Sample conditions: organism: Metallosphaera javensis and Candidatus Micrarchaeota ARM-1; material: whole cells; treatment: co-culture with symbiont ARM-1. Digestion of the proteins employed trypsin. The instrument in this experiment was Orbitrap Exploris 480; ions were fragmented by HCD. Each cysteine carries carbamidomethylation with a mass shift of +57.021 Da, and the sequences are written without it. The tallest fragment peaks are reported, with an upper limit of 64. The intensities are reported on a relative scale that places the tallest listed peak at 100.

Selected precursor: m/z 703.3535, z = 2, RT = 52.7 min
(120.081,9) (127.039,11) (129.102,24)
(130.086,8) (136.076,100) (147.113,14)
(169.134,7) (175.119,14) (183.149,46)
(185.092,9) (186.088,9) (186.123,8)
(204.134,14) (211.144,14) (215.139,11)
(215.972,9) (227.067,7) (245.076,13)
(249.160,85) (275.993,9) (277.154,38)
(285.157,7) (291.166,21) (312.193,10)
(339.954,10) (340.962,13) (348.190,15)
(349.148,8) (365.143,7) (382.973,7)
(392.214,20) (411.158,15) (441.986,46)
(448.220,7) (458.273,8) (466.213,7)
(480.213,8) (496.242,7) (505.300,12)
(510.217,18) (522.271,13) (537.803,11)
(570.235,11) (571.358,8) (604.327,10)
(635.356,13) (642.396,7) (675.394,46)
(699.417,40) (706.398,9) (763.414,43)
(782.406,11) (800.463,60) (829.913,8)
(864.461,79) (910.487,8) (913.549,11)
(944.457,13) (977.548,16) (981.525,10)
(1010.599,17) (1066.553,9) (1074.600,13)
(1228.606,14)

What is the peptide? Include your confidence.
1. EDSPITGALSLM[Oxidation]R (99%)

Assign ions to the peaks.
y1 175.119
b2-H2O 227.067
b2 245.076
PIT internal 312.193
y4-CH4SO 458.273
y4 522.271
y10²⁺ 537.803
y5-CH4SO 571.358
y5 635.356
y6-CH4SO 642.396
y7-CH4SO 699.417
y6 706.398
y7 763.414
y8-CH4SO 800.463
y8 864.461
y9-CH4SO 913.549
y9 977.548
y10-CH4SO 1010.599
y10 1074.600

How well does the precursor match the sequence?
The theoretical value, m/z 703.3532, yields a relative error of +0.4 ppm.

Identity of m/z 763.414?
The ion observed at m/z 763.414 is y7. It represents the last 7 residues (GALSLMR), charge 1+.

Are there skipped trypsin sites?
Missed sites: 0.